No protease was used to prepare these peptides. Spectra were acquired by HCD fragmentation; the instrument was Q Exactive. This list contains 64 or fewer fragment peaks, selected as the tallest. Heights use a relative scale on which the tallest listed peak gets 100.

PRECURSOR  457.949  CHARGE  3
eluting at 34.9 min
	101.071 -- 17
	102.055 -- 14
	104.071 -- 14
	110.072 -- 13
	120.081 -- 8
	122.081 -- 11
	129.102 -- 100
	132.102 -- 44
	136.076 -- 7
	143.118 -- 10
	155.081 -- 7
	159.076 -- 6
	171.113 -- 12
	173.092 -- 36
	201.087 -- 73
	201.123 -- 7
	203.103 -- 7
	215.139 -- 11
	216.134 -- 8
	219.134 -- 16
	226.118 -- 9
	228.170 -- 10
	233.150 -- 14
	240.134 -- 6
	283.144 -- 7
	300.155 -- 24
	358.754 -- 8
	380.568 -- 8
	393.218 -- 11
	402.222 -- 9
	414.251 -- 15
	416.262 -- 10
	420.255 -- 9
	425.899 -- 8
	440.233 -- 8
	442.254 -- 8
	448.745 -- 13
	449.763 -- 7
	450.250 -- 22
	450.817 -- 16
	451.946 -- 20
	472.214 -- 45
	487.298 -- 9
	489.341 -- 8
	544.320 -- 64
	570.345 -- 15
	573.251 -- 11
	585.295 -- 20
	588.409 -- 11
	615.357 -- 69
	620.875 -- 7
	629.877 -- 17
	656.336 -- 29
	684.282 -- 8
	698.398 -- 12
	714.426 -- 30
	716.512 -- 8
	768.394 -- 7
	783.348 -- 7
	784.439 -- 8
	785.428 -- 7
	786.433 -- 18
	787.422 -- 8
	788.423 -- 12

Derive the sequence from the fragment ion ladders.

The precursor, m/z 457.949 with charge state 3+, has neutral mass 1370.825 Da.

y ladder from the C-terminus, baseline water + proton = 19.018:
y1 132.102: +113.084 = L/I
y2 233.150: +101.048 = T
y4 489.341: +256.191 = perhaps K + K
y5 588.409: +99.068 = V
y6 716.512: +128.103 = K
From: last y ion; to: whole peptide (MH+); difference: 655.32 = a gap of unknown composition

b fragments, read from the N-terminus, starting with one proton (1.007):
b 472.214: +471.207 = a gap of unknown composition
b 585.295: +113.081 = L/I
b 656.336: +71.041 = A
b 784.439: +128.103 = K

These steps get as far as {471.207}LAKV{256.191}TL, leaving the gaps open. Read L as L or I.

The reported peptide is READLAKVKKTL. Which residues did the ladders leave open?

471.207: READ, 471.208 by calculation
256.191: KK, 256.190 by calculation
Total: 1370.825 Da calculated, 1370.825 Da from the precursor.

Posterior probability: 0.99
Annotation: 102.055 imm. E, 132.102 y1+, 215.139 y2-H2O+, 233.150 y2+, 300.155 internal-ADL, 358.754 y6++, 442.254 b8++, 450.817 y8++, 451.946 prec-H2O+++, 472.214 b4+, 489.341 y4+, 570.345 b10++, 585.295 b5+, 588.409 y5+, 620.875 b11++, 656.336 b6+, 716.512 y6+, 784.439 b7+